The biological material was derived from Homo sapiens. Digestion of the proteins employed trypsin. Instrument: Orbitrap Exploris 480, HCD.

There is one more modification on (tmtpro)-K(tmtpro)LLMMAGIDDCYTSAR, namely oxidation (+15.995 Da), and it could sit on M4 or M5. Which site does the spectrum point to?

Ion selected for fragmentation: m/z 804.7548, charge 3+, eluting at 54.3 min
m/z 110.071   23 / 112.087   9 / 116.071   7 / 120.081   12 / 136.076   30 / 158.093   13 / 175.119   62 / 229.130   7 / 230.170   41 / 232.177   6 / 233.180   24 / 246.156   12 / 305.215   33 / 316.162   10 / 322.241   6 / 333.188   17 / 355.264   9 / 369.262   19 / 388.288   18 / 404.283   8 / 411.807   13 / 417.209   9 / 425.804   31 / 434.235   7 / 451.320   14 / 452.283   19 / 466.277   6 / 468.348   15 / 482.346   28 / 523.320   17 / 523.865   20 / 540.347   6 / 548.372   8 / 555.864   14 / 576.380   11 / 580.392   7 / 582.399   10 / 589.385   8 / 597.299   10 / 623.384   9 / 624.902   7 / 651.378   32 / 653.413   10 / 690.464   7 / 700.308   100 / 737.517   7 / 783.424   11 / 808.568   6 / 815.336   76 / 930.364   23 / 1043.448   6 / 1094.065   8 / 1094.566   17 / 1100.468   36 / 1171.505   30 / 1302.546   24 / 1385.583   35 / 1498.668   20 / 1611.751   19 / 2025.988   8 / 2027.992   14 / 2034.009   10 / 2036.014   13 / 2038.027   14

M4 bears the modification, and the peptide is (tmtpro)-K(tmtpro)LLM(ox)MAGIDDCYTSAR. A modification at M4 accounts for b4^2 at 555.864 and y12 at 1302.546, whereas one at M5 does not.

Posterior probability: 0.99
Fragment annotation: 112.09 imm R-17; 136.08 imm Y; 158.09 y1-17; 175.12 y1; 229.13 y2-17; 246.16 y2; 305.22 cleaved tag; 316.16 y3-17; 333.19 y3; 369.26 b1^2; 417.21 y4-17; 425.80 b2^2; 434.24 y4; 482.35 b3^2; 555.86 b4^2; 597.30 y5; 700.31 y6; 737.52 b1; 783.42 p-64^3; 815.34 y7; 930.36 y8; 1043.45 y9; 1100.47 y10; 1171.51 y11; 1302.55 y12; 1385.58 y13-64; 1498.67 y14-64; 1611.75 y15-64